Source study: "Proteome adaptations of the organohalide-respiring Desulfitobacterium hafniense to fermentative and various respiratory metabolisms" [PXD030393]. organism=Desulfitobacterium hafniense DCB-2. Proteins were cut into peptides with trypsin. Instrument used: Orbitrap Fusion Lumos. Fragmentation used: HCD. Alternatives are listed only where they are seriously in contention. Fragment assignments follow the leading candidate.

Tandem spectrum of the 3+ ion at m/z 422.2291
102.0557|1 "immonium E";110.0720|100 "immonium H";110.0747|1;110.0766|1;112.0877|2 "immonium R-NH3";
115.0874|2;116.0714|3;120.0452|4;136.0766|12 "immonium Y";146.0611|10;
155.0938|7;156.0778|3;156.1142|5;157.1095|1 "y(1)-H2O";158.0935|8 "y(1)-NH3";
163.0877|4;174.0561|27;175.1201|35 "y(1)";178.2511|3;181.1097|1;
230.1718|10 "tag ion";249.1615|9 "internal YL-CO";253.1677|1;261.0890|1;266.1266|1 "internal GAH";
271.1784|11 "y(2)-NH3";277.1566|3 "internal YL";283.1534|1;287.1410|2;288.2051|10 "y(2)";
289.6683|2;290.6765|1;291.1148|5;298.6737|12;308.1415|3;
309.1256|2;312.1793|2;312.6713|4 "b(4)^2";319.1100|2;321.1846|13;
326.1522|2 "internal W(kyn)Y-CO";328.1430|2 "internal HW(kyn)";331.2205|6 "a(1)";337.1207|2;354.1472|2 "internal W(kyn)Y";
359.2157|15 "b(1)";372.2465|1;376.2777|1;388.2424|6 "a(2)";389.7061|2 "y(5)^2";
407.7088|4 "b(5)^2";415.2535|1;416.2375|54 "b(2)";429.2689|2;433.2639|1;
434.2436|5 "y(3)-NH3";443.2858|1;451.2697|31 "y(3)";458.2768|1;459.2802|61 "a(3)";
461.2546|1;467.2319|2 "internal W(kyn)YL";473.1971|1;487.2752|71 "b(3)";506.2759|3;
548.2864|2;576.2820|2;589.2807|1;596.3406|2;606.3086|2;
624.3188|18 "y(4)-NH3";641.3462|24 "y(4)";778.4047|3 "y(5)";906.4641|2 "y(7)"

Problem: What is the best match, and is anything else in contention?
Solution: (tmt)-EGAHW(kyn)YLR, high

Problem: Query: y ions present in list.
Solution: y1, y2, y3, y4, y5 and y7.